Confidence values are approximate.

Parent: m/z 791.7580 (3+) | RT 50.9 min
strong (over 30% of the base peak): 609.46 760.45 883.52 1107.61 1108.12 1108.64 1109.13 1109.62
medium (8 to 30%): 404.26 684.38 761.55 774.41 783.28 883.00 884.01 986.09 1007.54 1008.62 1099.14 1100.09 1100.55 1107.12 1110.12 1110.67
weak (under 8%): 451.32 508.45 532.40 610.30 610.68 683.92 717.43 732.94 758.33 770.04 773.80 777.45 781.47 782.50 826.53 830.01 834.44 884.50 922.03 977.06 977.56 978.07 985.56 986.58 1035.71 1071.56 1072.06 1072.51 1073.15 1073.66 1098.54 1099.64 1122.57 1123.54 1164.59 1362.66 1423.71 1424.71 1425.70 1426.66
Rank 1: [+304.2071]-VQNAGYSVSRPEGDTGK[+304.2071]
ID confidence: highly likely
Modified residues: a TMTpro tag on the N-terminus and a TMTpro tag on K17
Formula: C89[13C]14H167N25[15N]4O34
Calculated mass: 2372.2581 Da
Share of listed intensity explained: 14%
Cleavages seen: 9 of 16
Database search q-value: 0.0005
Residues the ladder does not order: N3-A4, Y6-R10, P11-E12, G13-D14
Peak assignments:
451.32: y1
508.45: y2
609.46: y3
781.47: y5
1007.54: y7
985.56: y16^2+
404.26: b1
532.40: b2
717.43: b4
774.41: b5
683.92: b10^2+
883.00: b14^2+
610.30: y3 isotope

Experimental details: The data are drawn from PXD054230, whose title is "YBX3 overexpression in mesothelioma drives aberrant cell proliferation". Sample origin: Homo sapiens. Conditions of this sample: material: cultured cells; extract: OOPS interface (RNA-bound proteins); mixed conditions: mesothelioma patient-derived cell lines 7T, 8T, 13T and healthy primary control cells. The digesting enzyme was trypsin. Acquisition: CID on Orbitrap Fusion Lumos. MS2 resolution: low (0.5 m/z tolerance).